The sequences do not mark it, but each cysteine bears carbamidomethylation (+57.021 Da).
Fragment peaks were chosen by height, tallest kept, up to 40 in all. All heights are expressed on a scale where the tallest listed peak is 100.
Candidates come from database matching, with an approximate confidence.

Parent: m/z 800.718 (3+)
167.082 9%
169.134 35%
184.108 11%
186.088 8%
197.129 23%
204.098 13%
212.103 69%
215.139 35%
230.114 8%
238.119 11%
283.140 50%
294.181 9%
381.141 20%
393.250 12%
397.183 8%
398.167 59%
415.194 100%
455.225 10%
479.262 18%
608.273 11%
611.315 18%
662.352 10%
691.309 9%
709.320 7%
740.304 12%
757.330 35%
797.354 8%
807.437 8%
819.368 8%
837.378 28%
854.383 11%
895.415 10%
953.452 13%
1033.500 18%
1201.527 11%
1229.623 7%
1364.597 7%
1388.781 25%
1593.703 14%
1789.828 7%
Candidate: GPDGKGMNPPSYYTQPVPVPNAN
Estimated confidence: 0.90
Mods: none
Formula: C106H158N28O34S
Calculated mass: 2399.1216 Da
Cleavages seen: 9 of 22
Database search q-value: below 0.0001
From protein: Lipopolysaccharide-induced tumor necrosis factor-alpha factor homolog (Litaf, Q9JLJ0)
Location: 50-72
Neutral mass: 2399.132 Da
Order taken from the database: G1-K5, G6-N8, P10-Y12, T14-Q15, P16-V17, P18-V19, P20-N21, A22-N23
Explained peaks:
167.082 9% [?]
169.134 35% [internal-PV-CO]
184.108 11% [internal-NP-CO]
186.088 8% [y2-H2O]
197.129 23% [internal-PV]
204.098 13% [y2]
212.103 69% [internal-NP]
215.139 35% [?]
230.114 8% [internal-TQ]
238.119 11% [?]
283.140 50% [internal-PNA]
294.181 9% [internal-PVP]
381.141 20% [?]
393.250 12% [internal-PVPV]
397.183 8% [y4-H2O]
398.167 59% [y4-NH3]
415.194 100% [y4]
455.225 10% [b5]
479.262 18% [internal-PVPNA]
608.273 11% [internal-PPSYY]
611.315 18% [y6]
662.352 10% [?]
691.309 9% [?]
709.320 7% [internal-PPSYYT]
740.304 12% [b8-NH3]
757.330 35% [b8]
797.354 8% [b15++]
807.437 8% [y8]
819.368 8% [?]
837.378 28% [?]
854.383 11% [b9]
895.415 10% [b17++]
953.452 13% [?]
1033.500 18% [?]
1201.527 11% [b12]
1229.623 7% [?]
1364.597 7% [b13]
1388.781 25% [?]
1593.703 14% [b15]
1789.828 7% [b17]

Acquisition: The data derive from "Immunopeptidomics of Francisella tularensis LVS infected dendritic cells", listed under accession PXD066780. The study identifies MHC class II peptides from Francisella tularensis presented by mouse bone marrow-derived dendritic cells infected with the LVS strain or its dsbA deletion mutant, with lipopolysaccharide-stimulated uninfected cells as controls. It also compares the proteomes of in vitro cultured LVS and LVS dsbA mutant bacteria by label-free quantitation. Peptides analyzed as is, no protease digest. Instrument | Q Exactive.